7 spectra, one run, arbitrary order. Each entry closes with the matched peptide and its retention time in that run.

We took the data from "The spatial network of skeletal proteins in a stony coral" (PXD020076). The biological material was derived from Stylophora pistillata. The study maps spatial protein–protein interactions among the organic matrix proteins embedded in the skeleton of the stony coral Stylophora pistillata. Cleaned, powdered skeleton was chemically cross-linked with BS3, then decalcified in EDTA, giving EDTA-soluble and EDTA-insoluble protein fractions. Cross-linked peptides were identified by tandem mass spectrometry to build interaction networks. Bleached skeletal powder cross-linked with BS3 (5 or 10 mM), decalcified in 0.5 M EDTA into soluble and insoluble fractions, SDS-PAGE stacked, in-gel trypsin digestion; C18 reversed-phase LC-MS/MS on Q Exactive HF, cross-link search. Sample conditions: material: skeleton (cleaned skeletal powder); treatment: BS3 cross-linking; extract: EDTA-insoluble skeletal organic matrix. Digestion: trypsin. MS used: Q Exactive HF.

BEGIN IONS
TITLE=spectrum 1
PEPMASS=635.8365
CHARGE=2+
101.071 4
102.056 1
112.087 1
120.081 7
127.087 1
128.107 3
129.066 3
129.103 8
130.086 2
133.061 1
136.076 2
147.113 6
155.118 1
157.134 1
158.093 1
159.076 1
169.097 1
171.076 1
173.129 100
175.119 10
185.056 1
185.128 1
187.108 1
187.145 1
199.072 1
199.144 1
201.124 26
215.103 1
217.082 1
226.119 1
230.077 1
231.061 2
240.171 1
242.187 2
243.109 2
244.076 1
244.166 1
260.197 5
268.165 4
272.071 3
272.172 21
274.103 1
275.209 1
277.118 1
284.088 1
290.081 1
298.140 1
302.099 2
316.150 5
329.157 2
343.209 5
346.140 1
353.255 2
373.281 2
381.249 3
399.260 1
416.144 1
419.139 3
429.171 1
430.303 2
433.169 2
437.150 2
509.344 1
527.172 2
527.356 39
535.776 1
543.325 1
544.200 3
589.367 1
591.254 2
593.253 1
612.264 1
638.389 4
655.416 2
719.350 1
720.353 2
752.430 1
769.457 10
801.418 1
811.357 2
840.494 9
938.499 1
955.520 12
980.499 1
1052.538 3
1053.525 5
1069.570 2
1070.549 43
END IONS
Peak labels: 147.113 y1 +K, 260.197 y2 +L, 373.281 y3 +L, 430.303 y4 +G, 527.356 y5 +P, 655.416 y6 +Q, 769.457 y7 +N, 840.494 y8 +A, 955.520 y9 +N[Deamidated], 1070.549 y10 +D, 535.776 y10(2+), 201.124 b2 +TV, 316.150 b3 +D, 129.103 y1-H2O, 130.086 y1-NH3, 242.187 y2-H2O, 638.389 y6-NH3, 752.430 y7-NH3, 938.499 y9-NH3, 1052.538 y10-H2O, 1053.525 y10-NH3, 298.140 b3-H2O, 173.129 a2, 187.108 internal-VD-CO, 215.103 internal-VD, 226.119 internal-QP, 231.061 internal-DN[Deamidated], 243.109 internal-NQ, 268.165 internal-PGL, 302.099 internal-DN[Deamidated]A, 381.249 internal-PGLL, 416.144 internal-DN[Deamidated]AN, 429.171 internal-N[Deamidated]ANQ, 101.071 imm Q
Suggested sequence: TVDN[Deamidated]ANQPGLLK (prob. 0.99)
RT: 45.8 min

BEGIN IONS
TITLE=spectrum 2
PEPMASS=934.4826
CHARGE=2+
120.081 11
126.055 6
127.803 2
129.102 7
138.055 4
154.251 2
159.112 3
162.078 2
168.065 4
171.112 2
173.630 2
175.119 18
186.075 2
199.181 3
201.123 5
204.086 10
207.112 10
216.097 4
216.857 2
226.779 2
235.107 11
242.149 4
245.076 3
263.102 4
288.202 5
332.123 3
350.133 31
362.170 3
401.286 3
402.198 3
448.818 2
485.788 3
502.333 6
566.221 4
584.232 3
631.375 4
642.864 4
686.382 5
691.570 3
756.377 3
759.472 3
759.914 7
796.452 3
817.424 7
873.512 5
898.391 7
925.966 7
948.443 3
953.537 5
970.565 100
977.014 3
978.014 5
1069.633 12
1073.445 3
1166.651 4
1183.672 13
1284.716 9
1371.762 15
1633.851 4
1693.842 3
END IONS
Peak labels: 175.119 y1 +R, 288.202 y2 +I, 401.286 y3 +L, 502.333 y4 +T, 631.375 y5 +T[Formyl], 759.472 y6 +K, 873.512 y7 +N, 970.565 y8 +P, 485.788 y8(2+), 1069.633 y9 +V, 1183.672 y10 +N, 1284.716 y11 +T, 642.864 y11(2+), 1371.762 y12 +S, 686.382 y12(2+), 759.914 y13(2+) +F, 1633.851 y14 +D, 817.424 y14(2+), 235.107 b2 +SF, 350.133 b3 +D, 584.232 b5 +FS, 898.391 b8 +TNV, 1693.842 b15, 953.537 y8-NH3, 1166.651 y10-NH3, 332.123 b3-H2O, 566.221 b5-H2O, 207.112 a2, 925.966 precursor-NH3(2+), 216.097 internal-TN, 263.102 internal-FD, 402.198 internal-STNV, 120.081 imm F
Suggested sequence: SFDFSTNVPNKT[Formyl]TLIR (prob. 0.85)
RT: 80.8 min

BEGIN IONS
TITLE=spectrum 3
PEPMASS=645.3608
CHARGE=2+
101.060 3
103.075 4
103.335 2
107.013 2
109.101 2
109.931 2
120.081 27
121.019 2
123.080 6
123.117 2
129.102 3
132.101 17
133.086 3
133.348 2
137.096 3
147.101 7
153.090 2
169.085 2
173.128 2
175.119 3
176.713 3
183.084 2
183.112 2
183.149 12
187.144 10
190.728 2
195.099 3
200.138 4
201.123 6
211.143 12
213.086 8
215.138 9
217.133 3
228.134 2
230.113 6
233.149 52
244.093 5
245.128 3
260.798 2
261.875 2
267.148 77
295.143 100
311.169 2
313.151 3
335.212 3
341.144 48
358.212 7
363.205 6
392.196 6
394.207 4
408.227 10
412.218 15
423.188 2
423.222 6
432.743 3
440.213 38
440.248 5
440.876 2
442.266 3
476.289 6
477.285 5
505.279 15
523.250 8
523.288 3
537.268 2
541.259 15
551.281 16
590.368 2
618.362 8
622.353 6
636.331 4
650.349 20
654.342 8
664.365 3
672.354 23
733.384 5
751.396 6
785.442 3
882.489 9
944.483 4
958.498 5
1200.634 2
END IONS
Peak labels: 132.101 y1 +L, 233.149 y2 +T, 672.354 y6, 785.442 y7 +L, 882.489 y8 +P, 295.143 b2 +FF, 408.227 b3 +I, 505.279 b4 +P, 618.362 b5 +L, 958.498 b8 +PDQ, 215.138 y2-H2O, 442.266 y4-H2O, 654.342 y6-H2O, 267.148 a2, 477.285 a4, 590.368 a5, 173.128 internal-VT-CO, 183.112 internal-VT-H2O, 183.149 internal-IP-CO, 200.138 internal-QV-CO, 201.123 internal-VT, 211.143 internal-IP, 213.086 internal-PD, 228.134 internal-QV, 244.093 internal-DQ, 341.144 internal-PDQ, 358.212 internal-FIP, 423.222 internal-PLPD, 440.213 internal-PDQV, 541.259 internal-PDQVT, 551.281 internal-PLPDQ, 650.349 internal-PLPDQV, 120.081 imm F
Suggested sequence: FFIPLPDQVTL (prob. 0.99)
RT: 115.8 min

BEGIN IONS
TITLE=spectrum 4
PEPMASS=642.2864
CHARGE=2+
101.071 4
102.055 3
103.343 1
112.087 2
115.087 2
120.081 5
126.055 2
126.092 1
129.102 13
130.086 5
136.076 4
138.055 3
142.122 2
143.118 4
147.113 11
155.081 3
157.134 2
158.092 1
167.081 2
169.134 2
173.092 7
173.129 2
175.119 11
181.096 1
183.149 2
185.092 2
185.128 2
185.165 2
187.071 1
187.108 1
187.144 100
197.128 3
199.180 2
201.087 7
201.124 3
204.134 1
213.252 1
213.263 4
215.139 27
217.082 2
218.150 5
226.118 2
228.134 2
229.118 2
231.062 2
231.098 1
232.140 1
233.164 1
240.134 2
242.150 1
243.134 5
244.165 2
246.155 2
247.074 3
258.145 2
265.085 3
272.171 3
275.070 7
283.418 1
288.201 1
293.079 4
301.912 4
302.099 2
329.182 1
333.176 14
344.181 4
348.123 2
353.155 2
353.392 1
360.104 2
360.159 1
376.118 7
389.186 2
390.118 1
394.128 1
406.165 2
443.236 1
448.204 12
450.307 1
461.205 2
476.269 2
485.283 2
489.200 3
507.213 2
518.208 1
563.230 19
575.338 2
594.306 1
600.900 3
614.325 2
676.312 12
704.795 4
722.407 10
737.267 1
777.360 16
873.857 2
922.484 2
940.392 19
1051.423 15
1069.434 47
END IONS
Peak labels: 147.113 y1 +K, 333.176 y3 +GE, 448.204 y4 +D, 563.230 y5 +D, 676.312 y6 +L, 777.360 y7 +T, 389.186 y7(2+), 940.392 y8 +M[Dioxidation], 1069.434 y9 +E, 215.139 b2 +TL, 344.181 b3 +E, 507.213 b4 +M[Dioxidation], 129.102 y1-H2O, 130.086 y1-NH3, 258.145 y2-H2O, 1051.423 y9-H2O, 197.128 b2-H2O, 489.200 b4-H2O, 187.144 a2, 187.071 internal-GE, 201.124 internal-LD-CO, 229.118 internal-LD, 231.062 internal-DD, 243.134 internal-LE, 247.074 internal-M[Dioxidation]T-H2O, 265.085 internal-M[Dioxidation]T, 275.070 internal-EM[Dioxidation]-H2O, 293.079 internal-EM[Dioxidation], 302.099 internal-DGE, 376.118 internal-EM[Dioxidation]T-H2O, 394.128 internal-EM[Dioxidation]T, 406.165 internal-LEM[Dioxidation], 102.055 imm E
Suggested sequence: TLEM[Dioxidation]TLDDGEK (prob. 0.90)
RT: 43.8 min

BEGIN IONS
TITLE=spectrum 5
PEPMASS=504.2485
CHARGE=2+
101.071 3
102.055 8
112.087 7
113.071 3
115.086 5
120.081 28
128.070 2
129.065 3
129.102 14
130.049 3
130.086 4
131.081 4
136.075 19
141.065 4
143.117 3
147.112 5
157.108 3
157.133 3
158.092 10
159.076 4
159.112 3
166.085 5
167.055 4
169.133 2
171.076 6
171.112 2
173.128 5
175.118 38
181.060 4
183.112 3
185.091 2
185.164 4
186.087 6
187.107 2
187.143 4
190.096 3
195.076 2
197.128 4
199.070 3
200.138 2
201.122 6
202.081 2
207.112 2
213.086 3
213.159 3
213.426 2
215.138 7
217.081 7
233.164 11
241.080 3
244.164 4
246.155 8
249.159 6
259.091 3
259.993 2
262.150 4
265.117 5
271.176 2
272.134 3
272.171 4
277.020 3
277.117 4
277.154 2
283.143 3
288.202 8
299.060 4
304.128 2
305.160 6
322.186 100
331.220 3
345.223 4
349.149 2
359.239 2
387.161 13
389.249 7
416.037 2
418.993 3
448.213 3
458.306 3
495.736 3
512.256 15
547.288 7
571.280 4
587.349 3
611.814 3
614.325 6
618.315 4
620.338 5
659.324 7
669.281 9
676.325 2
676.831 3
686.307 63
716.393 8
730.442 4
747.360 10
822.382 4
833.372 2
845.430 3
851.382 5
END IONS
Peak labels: 175.118 y1 +R, 322.186 y2 +F, 851.382 y7, 272.134 b2 +RD, 387.161 b3 +D, 571.280 b5 +AL, 686.307 b6 +N[Deamidated], 833.372 b7 +F, 157.108 y1-H2O, 158.092 y1-NH3, 305.160 y2-NH3, 669.281 b6-NH3, 495.736 precursor-NH3(2+), 112.087 imm R-NH3, 120.081 imm F
Suggested sequence: RDDALN[Deamidated]FR (prob. 0.99)
RT: 42.3 min

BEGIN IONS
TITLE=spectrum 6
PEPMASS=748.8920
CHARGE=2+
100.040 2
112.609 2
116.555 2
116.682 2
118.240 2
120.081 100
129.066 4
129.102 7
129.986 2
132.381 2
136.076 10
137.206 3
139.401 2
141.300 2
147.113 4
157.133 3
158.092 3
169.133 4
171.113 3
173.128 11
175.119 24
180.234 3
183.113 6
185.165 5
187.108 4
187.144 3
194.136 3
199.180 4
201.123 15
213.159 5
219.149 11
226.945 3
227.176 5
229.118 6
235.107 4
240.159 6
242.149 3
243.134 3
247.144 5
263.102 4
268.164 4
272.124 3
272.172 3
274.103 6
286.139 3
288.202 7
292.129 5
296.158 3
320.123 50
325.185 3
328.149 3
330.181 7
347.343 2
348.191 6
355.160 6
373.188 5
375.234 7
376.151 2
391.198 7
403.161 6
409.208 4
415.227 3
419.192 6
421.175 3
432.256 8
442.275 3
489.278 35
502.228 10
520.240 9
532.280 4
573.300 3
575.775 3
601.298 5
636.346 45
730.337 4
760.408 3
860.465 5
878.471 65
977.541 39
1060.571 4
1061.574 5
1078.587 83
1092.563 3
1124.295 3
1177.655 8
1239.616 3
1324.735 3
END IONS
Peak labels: 175.119 y1 +R, 288.202 y2 +L, 375.234 y3 +S, 432.256 y4 +G, 489.278 y5 +G, 636.346 y6 +F, 878.471 y8 +EL, 977.541 y9 +V, 1078.587 y10 +T, 1177.655 y11 +V, 1324.735 y12 +F, 320.123 b3 +GDF, 419.192 b4 +V, 520.240 b5 +T, 158.092 y1-NH3, 415.227 y4-NH3, 860.465 y8-H2O, 1060.571 y10-H2O, 502.228 b5-H2O, 601.298 b6-H2O, 730.337 b7-H2O, 292.129 a3, 391.198 a4, 173.128 internal-VT-CO, 183.113 internal-VT-H2O, 201.123 internal-VT, 219.149 internal-FV-CO, 229.118 internal-VE, 235.107 internal-DF-CO, 243.134 internal-EL, 247.144 internal-FV, 263.102 internal-DF, 330.181 internal-FVT-H2O, 348.191 internal-FVT, 120.081 imm F, 1061.574 y10-H2O isotope
Suggested sequence: GDFVTVELFGGSLR (prob. 0.99)
RT: 101.8 min

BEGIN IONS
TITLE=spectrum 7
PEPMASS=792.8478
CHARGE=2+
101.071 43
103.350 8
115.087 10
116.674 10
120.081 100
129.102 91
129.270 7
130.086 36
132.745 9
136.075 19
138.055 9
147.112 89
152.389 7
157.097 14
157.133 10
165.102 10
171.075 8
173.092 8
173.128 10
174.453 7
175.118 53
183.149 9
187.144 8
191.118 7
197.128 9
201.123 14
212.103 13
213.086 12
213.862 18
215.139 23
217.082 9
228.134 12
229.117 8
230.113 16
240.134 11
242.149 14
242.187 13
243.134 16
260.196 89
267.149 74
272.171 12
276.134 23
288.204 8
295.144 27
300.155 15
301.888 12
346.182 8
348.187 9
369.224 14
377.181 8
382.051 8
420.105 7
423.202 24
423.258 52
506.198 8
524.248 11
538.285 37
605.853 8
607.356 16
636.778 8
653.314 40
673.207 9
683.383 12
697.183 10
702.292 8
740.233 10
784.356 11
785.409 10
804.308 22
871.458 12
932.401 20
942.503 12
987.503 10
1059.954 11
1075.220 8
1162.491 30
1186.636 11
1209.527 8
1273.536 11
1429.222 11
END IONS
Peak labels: 147.112 y1 +K, 260.196 y2 +L, 423.258 y3 +Y, 538.285 y4 +D, 653.314 y5 +D, 804.308 y6 +C[Trioxidation], 932.401 y7 +K, 1162.491 y9 +TE, 295.144 b2 +FF, 423.202 b3 +Q, 524.248 b4 +T, 129.102 y1-H2O, 130.086 y1-NH3, 242.187 y2-H2O, 636.778 y10-H2O(2+), 267.149 a2, 212.103 internal-QT-H2O, 230.113 internal-QT, 276.134 internal-FQ, 377.181 internal-FQT, 101.071 imm Q, 120.081 imm F, 136.075 imm Y
Suggested sequence: FFQTEKC[Trioxidation]DDYLK (prob. 0.90)
RT: 62.6 min